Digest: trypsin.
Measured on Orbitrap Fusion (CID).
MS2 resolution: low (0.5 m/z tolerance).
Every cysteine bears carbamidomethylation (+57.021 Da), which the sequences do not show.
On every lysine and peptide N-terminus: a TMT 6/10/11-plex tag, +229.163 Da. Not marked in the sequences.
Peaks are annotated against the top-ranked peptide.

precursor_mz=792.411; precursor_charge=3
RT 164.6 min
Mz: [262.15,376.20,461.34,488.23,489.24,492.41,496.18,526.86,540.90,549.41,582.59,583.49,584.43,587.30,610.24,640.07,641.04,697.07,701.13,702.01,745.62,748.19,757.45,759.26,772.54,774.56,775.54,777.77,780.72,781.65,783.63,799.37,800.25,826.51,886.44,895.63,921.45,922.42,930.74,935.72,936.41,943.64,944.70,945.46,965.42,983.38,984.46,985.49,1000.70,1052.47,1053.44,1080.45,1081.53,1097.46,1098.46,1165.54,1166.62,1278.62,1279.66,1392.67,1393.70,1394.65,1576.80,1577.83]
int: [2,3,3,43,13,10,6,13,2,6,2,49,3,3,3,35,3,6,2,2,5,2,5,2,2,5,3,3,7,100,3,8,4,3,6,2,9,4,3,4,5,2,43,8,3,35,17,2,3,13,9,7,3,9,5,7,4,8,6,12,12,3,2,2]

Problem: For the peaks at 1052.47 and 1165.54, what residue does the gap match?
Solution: The gap amounts to 113.07; the matching residue is leucine or isoleucine (L/I) at residue mass 113.08.

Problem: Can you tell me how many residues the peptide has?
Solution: Number of residues: 20.

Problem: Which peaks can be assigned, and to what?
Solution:
- 262.15: y2 +SR
- 488.23: y4 +PE
- 587.30: y5 +V
- 799.37: y7 +PD
- 886.44: y8 +S
- 983.38: y9 +P
- 492.41: y9(2+)
- 1097.46: y10 +N
- 549.41: y10(2+)
- 921.45: b7
- 1052.47: b8 +M
- 526.86: b8(2+)
- 1165.54: b9 +I
- 583.49: b9(2+)
- 1278.62: b10 +L
- 640.07: b10(2+)
- 1392.67: b11 +N
- 1576.80: b13 +PS
- 944.70: b16(2+) +PDV
- 965.42: y9-H2O
- 1080.45: y10-NH3
- 489.24: y4 13C
- 800.25: y7 13C
- 922.42: b7 13C
- 984.46: y9 13C
- 1053.44: b8 13C
- 1081.53: y10-NH3 13C
- 1098.46: y10 13C
- 1166.62: b9 13C
- 1279.66: b10 13C
- 1393.70: b11 13C
- 1577.83: b13 13C

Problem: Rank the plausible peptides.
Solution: TGLSDAFMILNPSPDVPESR
ID confidence: very high

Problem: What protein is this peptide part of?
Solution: Plexin domain-containing protein 1 (PLXDC1, Q8IUK5), residues 254 to 273.

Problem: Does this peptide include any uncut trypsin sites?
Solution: Zero missed sites.

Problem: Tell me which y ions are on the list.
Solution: y2, y4, y5, y7, y8, y9 and y10.

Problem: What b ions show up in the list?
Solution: b7, b8, b9, b10, b11, b13 and b16.